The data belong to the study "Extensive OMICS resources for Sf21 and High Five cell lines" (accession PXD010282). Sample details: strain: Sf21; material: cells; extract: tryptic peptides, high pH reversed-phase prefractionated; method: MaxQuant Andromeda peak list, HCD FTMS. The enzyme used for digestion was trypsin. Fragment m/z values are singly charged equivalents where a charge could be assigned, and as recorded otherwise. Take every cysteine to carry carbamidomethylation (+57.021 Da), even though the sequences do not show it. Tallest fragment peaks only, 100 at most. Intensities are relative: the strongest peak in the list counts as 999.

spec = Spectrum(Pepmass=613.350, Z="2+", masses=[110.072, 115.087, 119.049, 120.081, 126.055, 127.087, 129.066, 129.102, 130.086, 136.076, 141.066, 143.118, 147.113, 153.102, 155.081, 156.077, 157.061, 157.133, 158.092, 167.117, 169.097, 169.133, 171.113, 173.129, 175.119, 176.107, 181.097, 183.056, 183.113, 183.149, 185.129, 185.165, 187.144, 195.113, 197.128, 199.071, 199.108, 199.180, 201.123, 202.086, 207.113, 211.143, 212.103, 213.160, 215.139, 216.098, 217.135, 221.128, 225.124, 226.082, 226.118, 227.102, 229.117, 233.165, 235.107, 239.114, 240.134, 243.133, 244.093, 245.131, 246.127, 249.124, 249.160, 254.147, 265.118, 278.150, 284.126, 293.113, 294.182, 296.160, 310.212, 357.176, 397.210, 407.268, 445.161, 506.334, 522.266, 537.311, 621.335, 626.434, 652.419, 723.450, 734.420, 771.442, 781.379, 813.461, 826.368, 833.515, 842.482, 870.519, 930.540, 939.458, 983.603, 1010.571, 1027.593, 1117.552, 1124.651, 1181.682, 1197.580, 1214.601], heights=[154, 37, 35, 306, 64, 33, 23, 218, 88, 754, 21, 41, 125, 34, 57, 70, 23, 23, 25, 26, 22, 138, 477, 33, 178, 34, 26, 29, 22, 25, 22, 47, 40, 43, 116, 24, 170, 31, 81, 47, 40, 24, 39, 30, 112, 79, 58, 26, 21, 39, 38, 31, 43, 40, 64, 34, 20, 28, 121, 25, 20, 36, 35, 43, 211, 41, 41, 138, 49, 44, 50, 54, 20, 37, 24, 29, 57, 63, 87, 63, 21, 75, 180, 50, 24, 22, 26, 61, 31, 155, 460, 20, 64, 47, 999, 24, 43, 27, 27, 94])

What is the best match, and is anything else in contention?
TPPPVLVFAER
Estimated confidence: 99%

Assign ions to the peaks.
  175.12 y1
  522.27 y4
  621.34 y5
  734.42 y6
  930.54 y8
  1027.59 y9
  1124.65 y10
  199.11 b2
  296.16 b3
  158.09 y1-17
  1010.57 y9-17
  181.10 b2-18
  278.15 b3-18
  171.11 a2
  294.18 int PPV
  310.21 int PVL
  407.27 int PPVL
  506.33 int PPVLV
  120.08 imm(F)

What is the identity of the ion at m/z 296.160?
Peak m/z 296.160 -> b3: the first 3 residues (TPP), charge 1+.

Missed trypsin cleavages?
No missed cleavages.